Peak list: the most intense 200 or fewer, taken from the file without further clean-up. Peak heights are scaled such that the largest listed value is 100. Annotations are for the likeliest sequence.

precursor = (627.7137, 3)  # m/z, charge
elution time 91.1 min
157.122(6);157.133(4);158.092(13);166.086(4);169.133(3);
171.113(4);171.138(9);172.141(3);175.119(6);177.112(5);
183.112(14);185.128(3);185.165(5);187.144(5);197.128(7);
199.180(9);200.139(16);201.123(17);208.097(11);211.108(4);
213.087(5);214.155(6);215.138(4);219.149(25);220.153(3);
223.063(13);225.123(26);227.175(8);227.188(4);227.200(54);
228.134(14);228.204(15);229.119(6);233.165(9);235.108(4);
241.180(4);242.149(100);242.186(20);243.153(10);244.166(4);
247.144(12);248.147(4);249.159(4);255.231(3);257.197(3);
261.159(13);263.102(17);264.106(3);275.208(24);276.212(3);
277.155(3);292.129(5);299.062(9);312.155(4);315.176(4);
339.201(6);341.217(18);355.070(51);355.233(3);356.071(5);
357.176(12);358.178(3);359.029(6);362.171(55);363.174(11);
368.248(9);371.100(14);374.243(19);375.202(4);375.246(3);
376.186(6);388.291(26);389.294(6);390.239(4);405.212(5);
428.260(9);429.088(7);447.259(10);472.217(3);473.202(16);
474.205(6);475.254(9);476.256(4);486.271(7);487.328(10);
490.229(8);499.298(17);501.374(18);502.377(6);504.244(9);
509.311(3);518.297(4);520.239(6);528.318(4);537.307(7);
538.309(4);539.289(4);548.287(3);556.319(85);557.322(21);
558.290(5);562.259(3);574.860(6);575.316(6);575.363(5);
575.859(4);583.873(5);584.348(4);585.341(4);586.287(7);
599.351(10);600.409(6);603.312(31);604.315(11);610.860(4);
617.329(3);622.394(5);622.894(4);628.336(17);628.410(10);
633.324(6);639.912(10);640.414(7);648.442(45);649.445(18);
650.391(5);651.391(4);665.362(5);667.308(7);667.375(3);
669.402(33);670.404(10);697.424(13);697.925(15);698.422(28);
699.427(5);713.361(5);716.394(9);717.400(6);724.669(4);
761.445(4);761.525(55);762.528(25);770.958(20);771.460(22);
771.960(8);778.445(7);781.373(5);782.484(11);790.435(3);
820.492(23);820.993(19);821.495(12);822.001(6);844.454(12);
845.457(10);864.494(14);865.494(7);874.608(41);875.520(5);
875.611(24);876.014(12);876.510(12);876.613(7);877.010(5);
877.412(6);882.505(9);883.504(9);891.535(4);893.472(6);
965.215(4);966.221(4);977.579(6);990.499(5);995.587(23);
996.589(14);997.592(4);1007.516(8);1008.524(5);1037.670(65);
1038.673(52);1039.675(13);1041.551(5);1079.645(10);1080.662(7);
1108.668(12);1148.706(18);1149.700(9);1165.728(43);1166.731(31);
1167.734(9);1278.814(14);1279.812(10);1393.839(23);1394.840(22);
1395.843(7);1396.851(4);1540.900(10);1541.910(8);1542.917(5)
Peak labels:
275.208 → y2
388.291 → y3
501.374 → y4
648.442 → y5
761.525 → y6
874.608 → y7
1037.670 → y8
1165.728 → y9
1278.814 → y10
639.912 → y10 2+
1393.839 → y11
697.424 → y11 2+
1540.900 → y12
770.958 → y12 2+
820.492 → y13 2+
242.149 → b2
341.217 → b3
603.312 → b5
716.394 → b6
844.454 → b7
1007.516 → b8
257.197 → y2-H2O
1148.706 → y9-NH3
574.860 → y9-NH3 2+
875.520 → y14-H2O 2+
876.014 → y14-NH3 2+
225.123 → b2-NH3
586.287 → b5-NH3
214.155 → a2
575.316 → a5
199.180 → int. LL-CO
200.139 → int. QV-CO
201.123 → int. DI-CO
219.149 → int. VF-CO
227.175 → int. LL
228.134 → int. QV
229.119 → int. DI
233.165 → int. LF-CO
235.108 → int. FD-CO
242.186 → int. LK
247.144 → int. VF
249.159 → int. YL-CO
261.159 → int. LF
263.102 → int. FD
277.155 → int. YL
292.129 → int. QY
357.176 → int. DIQ
362.171 → int. VFD
374.243 → int. LLF
375.202 → int. QVF
376.186 → int. FDI
390.239 → int. YLL
405.212 → int. IQY
475.254 → int. VFDI
487.328 → int. LLFI
490.229 → int. QVFD
504.244 → int. FDIQ
518.297 → int. IQYL
520.239 → int. DIQY
537.307 → int. YLLF
220.153 → int. VF-CO M+1
243.153 → b2 M+1
248.147 → int. VF M+1
264.106 → int. FD M+1
276.212 → y2 M+1
358.178 → int. DIQ M+1
363.174 → int. VFD M+1
375.246 → int. LLF M+1
389.294 → y3 M+1
476.256 → int. VFDI M+1
502.377 → y4 M+1
538.309 → int. YLLF M+1
575.363 → y9-NH3 2+ M+1
575.859 → y9-NH3 2+ M+2
604.315 → b5 M+1
640.414 → y10 2+ M+1
649.445 → y5 M+1
697.925 → y11 2+ M+1
717.400 → b6 M+1
762.528 → y6 M+1
771.460 → y12 2+ M+1
771.960 → y12 2+ M+2
820.993 → y13 2+ M+1
821.495 → y13 2+ M+2
822.001 → y13 2+ M+3
845.457 → b7 M+1
875.611 → y7 M+1
876.510 → y14-NH3 2+ M+1
876.613 → y7 M+2
877.010 → y14-NH3 2+ M+2
1008.524 → b8 M+1
1038.673 → y8 M+1
1039.675 → y8 M+2
1149.700 → y9-NH3 M+1
1166.731 → y9 M+1
1167.734 → y9 M+2
1279.812 → y10 M+1
1394.840 → y11 M+1
1395.843 → y11 M+2
1396.851 → y11 M+3
1541.910 → y12 M+1
1542.917 → y12 M+2
ID: IQVFDIQYLLFILKK
Estimated probability: 99%
Modified residues: none | Elemental formula: C94H149N19O21 | Error: +0.9 ppm | Intensity explained: 63% | Backbone bonds with an ion: 12 of 14 | Precursor neutral mass: 1880.119 Da | Stretches of unproven order: I1-Q2

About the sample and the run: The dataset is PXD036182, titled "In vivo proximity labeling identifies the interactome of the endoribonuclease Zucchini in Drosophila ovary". The sample derives from Drosophila melanogaster. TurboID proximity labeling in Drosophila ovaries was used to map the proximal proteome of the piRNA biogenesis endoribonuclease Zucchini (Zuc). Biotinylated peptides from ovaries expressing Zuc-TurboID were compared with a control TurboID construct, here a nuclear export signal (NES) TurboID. The sample: material: ovary; genotype: transgenic Zucchini-TurboID; treatment: bait: Zucchini-TurboID; extract: streptavidin-enriched biotinylated peptides. Digested with trypsin. Fragmentation was carried out by HCD, with Orbitrap Eclipse as the instrument.